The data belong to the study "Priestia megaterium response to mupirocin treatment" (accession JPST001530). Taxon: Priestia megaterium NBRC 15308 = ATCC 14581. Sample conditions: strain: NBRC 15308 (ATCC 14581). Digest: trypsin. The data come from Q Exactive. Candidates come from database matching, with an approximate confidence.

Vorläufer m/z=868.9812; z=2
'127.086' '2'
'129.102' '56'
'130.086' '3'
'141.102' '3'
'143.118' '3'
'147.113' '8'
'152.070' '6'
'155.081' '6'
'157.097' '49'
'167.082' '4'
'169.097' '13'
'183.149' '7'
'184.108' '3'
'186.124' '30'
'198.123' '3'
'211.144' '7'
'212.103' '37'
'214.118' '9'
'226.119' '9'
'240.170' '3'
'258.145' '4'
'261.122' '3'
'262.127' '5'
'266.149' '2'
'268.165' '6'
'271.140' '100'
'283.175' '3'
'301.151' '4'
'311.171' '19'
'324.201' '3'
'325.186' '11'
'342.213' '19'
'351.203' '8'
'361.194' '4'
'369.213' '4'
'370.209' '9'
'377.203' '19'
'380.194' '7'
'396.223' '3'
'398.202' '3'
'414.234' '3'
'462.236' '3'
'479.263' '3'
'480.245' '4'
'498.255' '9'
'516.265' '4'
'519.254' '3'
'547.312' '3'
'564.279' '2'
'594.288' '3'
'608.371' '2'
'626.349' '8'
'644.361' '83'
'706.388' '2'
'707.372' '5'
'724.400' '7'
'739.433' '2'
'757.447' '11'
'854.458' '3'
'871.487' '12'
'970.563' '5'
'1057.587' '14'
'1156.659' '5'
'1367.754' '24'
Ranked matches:
- GVNVPNVSVNLPGITEK: 99%
Modifications: none | Cleavages seen: 12 of 16 | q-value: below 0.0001 | Source protein: Pyruvate kinase (pyk, A0A0B6AVB4) | Location: 157-173 | Organism: Priestia megaterium | Stretches of unproven order: G1-V2, P5-N6, G13-I14, T15-E16
Peak identities: 127.086 [int. PG-28] | 129.102 [a2] | 130.086 [y1-17] | 147.113 [y1] | 155.081 [int. PG] | 157.097 [b2] | 183.149 [int. LP-28] | 184.108 [int. PN-28] | 186.124 [int. VN-28] | 211.144 [int. LP] | 212.103 [int. PN] | 214.118 [int. VN] | 258.145 [y2-18] | 268.165 [int. LPG] | 271.140 [b3] | 301.151 [int. NVS] | 311.171 [int. NVP] | 325.186 [int. NLP] | 342.213 [a4] | 369.213 [int. PGIT] | 370.209 [b4] | 377.203 [y3] | 398.202 [int. PNVS] | 414.234 [int. SVNL] | 498.255 [int. PGITE] | 547.312 [y5] | 564.279 [b6-17] | 626.349 [y6-18] | 644.361 [y6] | 739.433 [y7-18] | 757.447 [y7] | 854.458 [y8-17] | 871.487 [y8] | 970.563 [y9] | 1057.587 [y10] | 1156.659 [y11] | 1367.754 [y13]